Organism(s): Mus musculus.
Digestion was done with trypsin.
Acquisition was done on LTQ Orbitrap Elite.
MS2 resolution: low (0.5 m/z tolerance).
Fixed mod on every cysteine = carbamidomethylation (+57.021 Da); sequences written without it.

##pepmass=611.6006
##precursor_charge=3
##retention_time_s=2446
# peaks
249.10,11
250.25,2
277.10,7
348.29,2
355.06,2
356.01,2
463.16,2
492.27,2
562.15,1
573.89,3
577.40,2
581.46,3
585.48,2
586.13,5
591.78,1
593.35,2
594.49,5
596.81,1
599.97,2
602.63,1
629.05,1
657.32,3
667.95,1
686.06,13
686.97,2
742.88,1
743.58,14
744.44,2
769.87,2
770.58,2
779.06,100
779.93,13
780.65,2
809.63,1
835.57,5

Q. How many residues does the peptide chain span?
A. Residues: 16.

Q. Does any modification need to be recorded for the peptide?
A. Modifications to report: none.

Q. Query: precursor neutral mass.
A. 1831.780 Da [(m/z − 1.00728) × 3].

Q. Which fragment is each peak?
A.
m/z 657.32: y11^2
m/z 686.06: y12^2
m/z 743.58: y13^2
m/z 779.06: y14^2
m/z 835.57: y15^2
m/z 277.10: b2
m/z 769.87: y14-H2O^2
m/z 249.10: a2

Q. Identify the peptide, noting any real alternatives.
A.
  YLADGGSADTCDEFRR (99%)

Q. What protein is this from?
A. Ankyrin repeat domain-containing protein 2 (Ankrd2, Q9WV06), residues 136 to 151.